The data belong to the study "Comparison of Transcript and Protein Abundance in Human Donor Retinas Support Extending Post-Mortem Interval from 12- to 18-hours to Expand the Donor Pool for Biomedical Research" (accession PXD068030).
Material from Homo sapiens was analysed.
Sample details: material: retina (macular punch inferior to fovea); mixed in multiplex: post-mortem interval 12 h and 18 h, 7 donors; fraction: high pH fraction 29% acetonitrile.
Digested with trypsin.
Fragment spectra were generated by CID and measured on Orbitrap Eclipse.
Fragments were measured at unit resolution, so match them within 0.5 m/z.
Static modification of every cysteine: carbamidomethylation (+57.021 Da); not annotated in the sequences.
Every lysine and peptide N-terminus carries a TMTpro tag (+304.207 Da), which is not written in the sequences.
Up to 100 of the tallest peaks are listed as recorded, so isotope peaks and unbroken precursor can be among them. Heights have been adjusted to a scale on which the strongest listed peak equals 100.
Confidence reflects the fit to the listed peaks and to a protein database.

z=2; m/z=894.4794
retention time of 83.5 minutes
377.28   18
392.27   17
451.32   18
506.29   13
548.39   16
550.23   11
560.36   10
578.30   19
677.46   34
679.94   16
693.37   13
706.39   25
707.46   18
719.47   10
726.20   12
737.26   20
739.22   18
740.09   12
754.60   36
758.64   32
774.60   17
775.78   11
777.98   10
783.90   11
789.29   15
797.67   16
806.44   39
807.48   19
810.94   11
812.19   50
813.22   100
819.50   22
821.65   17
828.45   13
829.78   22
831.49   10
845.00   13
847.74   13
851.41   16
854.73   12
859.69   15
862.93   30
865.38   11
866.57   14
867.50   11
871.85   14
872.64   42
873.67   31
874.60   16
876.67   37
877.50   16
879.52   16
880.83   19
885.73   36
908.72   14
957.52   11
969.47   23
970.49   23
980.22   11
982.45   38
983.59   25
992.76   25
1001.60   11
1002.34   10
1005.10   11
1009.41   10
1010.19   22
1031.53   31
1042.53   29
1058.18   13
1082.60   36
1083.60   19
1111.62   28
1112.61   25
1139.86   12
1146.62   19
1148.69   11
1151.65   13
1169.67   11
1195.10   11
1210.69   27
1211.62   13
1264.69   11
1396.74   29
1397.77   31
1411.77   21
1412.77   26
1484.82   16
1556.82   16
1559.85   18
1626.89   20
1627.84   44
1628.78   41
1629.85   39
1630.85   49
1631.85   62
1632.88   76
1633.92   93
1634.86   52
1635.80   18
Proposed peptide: SWVEYLSLETTR, 99%
Modified residues: only the fixed ones
Chemical formula: C75[13C]7H127N17[15N]2O25
Calculated monoisotopic mass: 1786.9426 Da
Taxon: Homo sapiens
Order taken from the database: T10-R12
What each peak is: b4 (806.44) | y8 (982.45) | b6 (1082.60) | prec-18^2+ (885.73) | b3 (677.46) | y11 isotope (1397.77) | y11 (1396.74) | y9 (1111.62) | y10 (1210.69) | y8 isotope (983.59) | y6 (706.39) | y9 isotope (1112.61) | b5 (969.47) | y7 (819.50) | b9 (1411.77) | b4 isotope (807.48) | b2 (578.30) | b6 isotope (1083.60) | y3 (377.28) | b1 (392.27) | a10 (1484.82) | y10 isotope (1211.62) | y4 (506.29) | b7-18 (1151.65) | b8-18 (1264.69) | b7 (1169.67) | b2-18 (560.36)